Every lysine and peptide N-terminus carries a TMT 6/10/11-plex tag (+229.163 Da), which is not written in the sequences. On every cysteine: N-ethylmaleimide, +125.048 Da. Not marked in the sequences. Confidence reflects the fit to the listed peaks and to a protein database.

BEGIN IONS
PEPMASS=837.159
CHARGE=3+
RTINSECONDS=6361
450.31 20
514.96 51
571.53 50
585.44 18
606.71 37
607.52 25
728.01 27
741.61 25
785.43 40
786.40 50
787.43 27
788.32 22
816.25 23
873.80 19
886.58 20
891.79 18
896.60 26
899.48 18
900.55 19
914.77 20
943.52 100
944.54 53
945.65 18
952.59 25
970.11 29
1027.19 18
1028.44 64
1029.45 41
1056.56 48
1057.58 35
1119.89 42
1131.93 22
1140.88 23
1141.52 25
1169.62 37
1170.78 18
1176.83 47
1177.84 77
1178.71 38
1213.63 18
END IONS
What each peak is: {"450.31": "b5++", "585.44": "y9++", "741.61": "y12++", "785.43": "y5+", "786.40": "b4+", "787.43": "b4+ isotope", "886.58": "y6+", "891.79": "b14++", "899.48": "b5+", "943.52": "y7+", "944.54": "y7+ isotope", "970.11": "y16++", "1028.44": "b6+", "1029.45": "b6+ isotope", "1056.56": "y8+", "1057.58": "y8+ isotope", "1119.89": "b16++", "1141.52": "b7+", "1169.62": "y9+", "1170.78": "y9+ isotope"}
Leading candidate: CISQLELAQLIGTGVKPR (confidence 0.99)
Molecular formula: C106[13C]8H195N27[15N]2O31S; Calculated monoisotopic mass: 2508.4504 Da; Intensity explained: 55%; Backbone bonds with an ion: 12 of 17; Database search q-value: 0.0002; Protein match: Brefeldin A-inhibited guanine nucleotide-exchange protein 1 (Arfgef1, G3X9K3); Location: 1047-1064; Taxon: Mus musculus

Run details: Origin (species): Mus musculus. enzyme=trypsin. Peptides were fragmented with CID and the spectra were recorded on LTQ Orbitrap Velos. Low-resolution MS/MS; allow 0.5 m/z on fragment masses.